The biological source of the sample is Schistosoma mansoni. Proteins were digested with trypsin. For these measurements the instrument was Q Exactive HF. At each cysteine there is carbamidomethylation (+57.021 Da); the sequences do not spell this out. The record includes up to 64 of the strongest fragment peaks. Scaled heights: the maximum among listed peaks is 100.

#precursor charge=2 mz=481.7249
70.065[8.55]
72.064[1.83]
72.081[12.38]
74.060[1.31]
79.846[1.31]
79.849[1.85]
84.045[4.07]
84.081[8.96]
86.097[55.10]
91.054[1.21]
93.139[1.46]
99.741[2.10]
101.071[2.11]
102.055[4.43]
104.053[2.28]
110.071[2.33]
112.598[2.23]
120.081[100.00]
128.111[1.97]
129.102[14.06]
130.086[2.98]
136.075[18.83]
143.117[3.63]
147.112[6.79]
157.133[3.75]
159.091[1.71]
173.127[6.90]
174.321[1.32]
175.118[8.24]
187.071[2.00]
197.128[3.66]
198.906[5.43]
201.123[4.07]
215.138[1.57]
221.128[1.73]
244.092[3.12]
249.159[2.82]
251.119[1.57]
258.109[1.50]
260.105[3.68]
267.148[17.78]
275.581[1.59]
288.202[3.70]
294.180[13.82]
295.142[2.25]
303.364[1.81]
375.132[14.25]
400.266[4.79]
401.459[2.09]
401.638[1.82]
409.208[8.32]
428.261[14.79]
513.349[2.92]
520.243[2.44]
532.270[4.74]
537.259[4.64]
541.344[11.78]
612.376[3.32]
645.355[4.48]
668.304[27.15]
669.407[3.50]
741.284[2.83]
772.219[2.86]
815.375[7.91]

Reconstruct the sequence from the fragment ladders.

Precursor: m/z 481.7249; charge: 2+; neutral mass: 961.435 Da.

y ladder from the C-terminus, baseline water + proton = 19.018:
y1 147.112: +128.094 = K
y2 294.180: +147.068 = F
y3 409.208: +115.028 = D
y4 537.259: +128.051 = Q
y5 668.304: +131.045 = M
y6 815.375: +147.071 = F
Step from the final y ion to the whole peptide (MH+): 147.07 = F

Spectrum assigned to FFMQDFK (calc. 961.437 Da).

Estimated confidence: 0.99
Marked peaks: 147.11 [y1+], 294.18 [y2+], 409.21 [y3+], 537.26 [y4+], 668.30 [y5+], 815.38 [y6+], 295.14 [b2+], 129.10 [y1-H2O+], 130.09 [y1-NH3+], 520.24 [y4-NH3+], 267.15 [a2+], 244.09 [int QD], 260.11 [int MQ], 375.13 [int MQD], 84.05 [Imm-Q-NH3], 84.08 [Imm-K-NH3], 101.07 [Imm-Q], 104.05 [Imm-M], 120.08 [Imm-F]
Likely interfering peptide: RATVLAGELDELR, 3+, precursor 481.60. Ions: 175.12 [y1+], 288.20 [y2+], 428.26 [b4+], 532.27 [y4+], 541.34 [b5+], 612.38 [b6+], 645.36 [y5+]